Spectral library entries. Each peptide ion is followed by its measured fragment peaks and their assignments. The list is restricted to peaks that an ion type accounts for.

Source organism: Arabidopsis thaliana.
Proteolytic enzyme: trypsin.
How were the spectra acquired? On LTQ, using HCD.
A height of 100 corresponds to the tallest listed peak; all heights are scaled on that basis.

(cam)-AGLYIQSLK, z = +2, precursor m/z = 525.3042
129.102 <58> "y1-H2O"
130.086 <35> "y1-NH3"
136.075 <100> "imm. Y"
147.112 <44> "y1"
158.092 <29> "a2"
186.086 <83> "b2"
299.169 <12> "b3"
347.229 <26> "y3"
457.274 <10> "y4-H2O"
475.284 <20> "y4"
588.374 <32> "y5"
734.411 <15> "y6-NH3"
751.431 <54> "y6"
864.519 <11> "y7"
921.531 <19> "y8"
Probability: 85%

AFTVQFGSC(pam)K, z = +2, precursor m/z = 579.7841
120.080 <100> "imm. F"
129.102 <59> "y1-H2O"
130.085 <17> "y1-NH3"
147.112 <33> "y1"
191.117 <65> "a2"
219.112 <45> "b2"
302.148 <26> "b3-H2O"
320.158 <20> "b3"
321.158 <31> "y2"
408.188 <18> "y3"
465.209 <36> "y4"
612.278 <50> "y5"
722.326 <12> "y6-H2O"
723.307 <40> "y6-NH3"
740.331 <28> "y6"
839.401 <24> "y7"
940.454 <37> "y8"
Probability: 90%

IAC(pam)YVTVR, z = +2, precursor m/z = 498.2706
136.075 <62> "imm. Y"
157.133 <39> "a2"
158.092 <13> "y1-NH3"
173.128 <13> "internal VT-CO"
175.118 <66> "y1"
183.112 <6> "internal VT-H2O"
185.128 <19> "b2"
201.122 <9> "internal VT"
257.161 <6> "y2-NH3"
274.187 <7> "y2"
310.119 <12> "internal C(pam)Y-CO"
338.117 <8> "internal C(pam)Y"
359.173 <11> "b3"
375.233 <17> "y3"
406.209 <10> "y6^2"
474.300 <40> "y4"
637.365 <70> "y5"
811.410 <100> "y6"
882.445 <71> "y7"
Probability: 90%